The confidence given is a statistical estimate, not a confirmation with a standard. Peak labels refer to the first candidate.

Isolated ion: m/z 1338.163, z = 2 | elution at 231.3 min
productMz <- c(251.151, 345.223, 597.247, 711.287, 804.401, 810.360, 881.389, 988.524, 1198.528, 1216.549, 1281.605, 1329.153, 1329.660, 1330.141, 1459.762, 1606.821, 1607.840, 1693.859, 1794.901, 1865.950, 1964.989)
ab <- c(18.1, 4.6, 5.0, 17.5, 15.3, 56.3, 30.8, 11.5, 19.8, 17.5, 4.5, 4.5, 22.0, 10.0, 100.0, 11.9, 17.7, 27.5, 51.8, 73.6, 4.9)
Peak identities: 251.151: b2, 345.223: y3, 597.247: b5, 711.287: b6, 804.401: y7, 810.360: b7, 881.389: b8, 988.524: y9, 1198.528: b11-H2O, 1216.549: b11, 1281.605: y23^2, 1329.153: parent-H2O^2, 1329.660: parent-NH3^2, 1459.762: y13, 1606.821: y14, 1693.859: y15, 1794.901: y16, 1865.950: y17, 1964.989: y18
Assignment: IHDC[Carbamidomethyl]ANVATSFPNFLALC[Carbamidomethyl]AEVGIR 0.99
Mods: carbamidomethylation on C4 and carbamidomethylation on C18
Chemical formula: C117H183N33O35S2
Calculated mass: 2674.2996 Da
Bond coverage: 12 of 23
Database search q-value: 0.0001
Source protein: 3-phosphoshikimate 1-carboxyvinyltransferase (aroA, Q88M05)
Order not shown by the fragments: D3-A5, P12-L15, A16-L17, C18-V21, G22-R24

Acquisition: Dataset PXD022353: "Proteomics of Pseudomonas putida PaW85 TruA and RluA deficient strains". The material is from Pseudomonas putida KT2440. Conditions of this sample: strain: PaW85 (KT2440 isogenic); material: whole cells; genotype: truA deletion; medium: M9 glucose + casamino acids; time: mid-log phase. Cleaved with trypsin. Instrument for these spectra: LTQ Orbitrap XL.